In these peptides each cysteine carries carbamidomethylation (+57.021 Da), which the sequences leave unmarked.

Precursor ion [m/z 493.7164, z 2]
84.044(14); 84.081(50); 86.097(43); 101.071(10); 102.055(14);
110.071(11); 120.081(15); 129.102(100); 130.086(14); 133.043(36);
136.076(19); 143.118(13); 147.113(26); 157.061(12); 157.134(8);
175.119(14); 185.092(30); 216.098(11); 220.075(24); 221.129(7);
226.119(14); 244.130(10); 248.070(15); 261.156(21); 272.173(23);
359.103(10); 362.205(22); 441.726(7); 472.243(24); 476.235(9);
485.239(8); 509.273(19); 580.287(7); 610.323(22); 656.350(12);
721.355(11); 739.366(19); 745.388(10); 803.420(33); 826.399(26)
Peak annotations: 147.113 y1, 261.156 y2, 362.205 y3, 509.273 y4, 610.323 y5, 739.366 y6, 826.399 y7, 248.070 b2, 129.102 y1-H2O, 130.086 y1-NH3, 244.130 y2-NH3, 721.355 y6-H2O, 359.103 b3-H2O, 133.043 a1, 220.075 a2, 84.044 immonium E-H2O, 84.081 immonium K-NH3, 102.055 immonium E, 120.081 immonium F
ID: CSETFTNK (prob. 99%)
PTMs: only the fixed ones | Theoretical neutral mass: 985.4175 Da | Error: +0.8 ppm | Explained intensity: 59% | Measured neutral mass: 985.418 Da | Order taken from the database: none

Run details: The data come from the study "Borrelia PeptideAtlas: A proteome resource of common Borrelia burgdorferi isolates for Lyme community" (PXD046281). The sample was prepared from Borreliella burgdorferi. Sample conditions: run type: fraction series; strain: B31-5A4; extract: total proteome, high pH reversed-phase fractionation; fraction: fraction 1.